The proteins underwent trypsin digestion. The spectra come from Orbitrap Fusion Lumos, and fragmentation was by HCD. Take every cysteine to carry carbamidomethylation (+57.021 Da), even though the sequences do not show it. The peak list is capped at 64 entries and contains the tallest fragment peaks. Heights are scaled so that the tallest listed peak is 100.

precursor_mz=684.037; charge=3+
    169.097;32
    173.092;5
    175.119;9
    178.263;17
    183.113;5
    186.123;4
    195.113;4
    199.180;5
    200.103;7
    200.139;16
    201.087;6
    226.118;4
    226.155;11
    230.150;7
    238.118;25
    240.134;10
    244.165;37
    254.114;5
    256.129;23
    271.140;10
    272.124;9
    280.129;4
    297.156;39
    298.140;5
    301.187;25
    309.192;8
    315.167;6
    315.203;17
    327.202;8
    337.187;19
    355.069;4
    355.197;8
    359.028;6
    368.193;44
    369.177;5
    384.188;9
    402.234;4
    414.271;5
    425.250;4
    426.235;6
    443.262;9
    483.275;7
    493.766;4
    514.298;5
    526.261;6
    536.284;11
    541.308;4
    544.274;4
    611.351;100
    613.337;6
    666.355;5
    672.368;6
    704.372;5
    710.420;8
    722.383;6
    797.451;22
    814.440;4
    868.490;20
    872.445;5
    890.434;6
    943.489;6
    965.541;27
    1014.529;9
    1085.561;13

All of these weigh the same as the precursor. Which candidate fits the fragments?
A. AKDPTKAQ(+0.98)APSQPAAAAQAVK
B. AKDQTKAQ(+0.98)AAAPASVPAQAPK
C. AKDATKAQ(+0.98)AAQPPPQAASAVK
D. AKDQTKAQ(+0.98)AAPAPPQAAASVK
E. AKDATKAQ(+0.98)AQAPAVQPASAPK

Option B, AKDQTKAQ(+0.98)AAAPASVPAQAPK. Matching b and y ions: 2 for A, 18 for B, 6 for C, 8 for D and 11 for E.

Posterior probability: 0.95
Marked peaks: 611.351 -> y6; 368.193 -> internal-PAQA; 297.156 -> b3-18; 244.165 -> y2; 169.097 -> internal-AP; 965.541 -> y10; 238.118 -> internal-PAS-18; 301.187 -> internal-TKA; 256.129 -> internal-PAS; 797.451 -> y8; 868.490 -> y9; 315.203 -> y3; 200.139 -> b2; 1085.561 -> b11; 226.155 -> y2-18; 240.134 -> internal-AAP; 271.140 -> internal-AQA; 272.124 -> internal-AQ(+0.98)A; 1014.529 -> b10; 443.262 -> y4; 355.197 -> internal-PASV; 710.420 -> y7; 200.103 -> internal-AQ; 230.150 -> internal-TK; 483.275 -> y10(2+); 426.235 -> y4-17; 672.368 -> b6; 943.489 -> b9; 201.087 -> internal-AQ(+0.98); 526.261 -> b5-18; 315.167 -> b3; 514.298 -> y5; 872.445 -> b8; 173.092 -> internal-AQ(+0.98)-28; 183.113 -> b2-17; 298.140 -> b3-17; 544.274 -> b5; 425.250 -> y4-18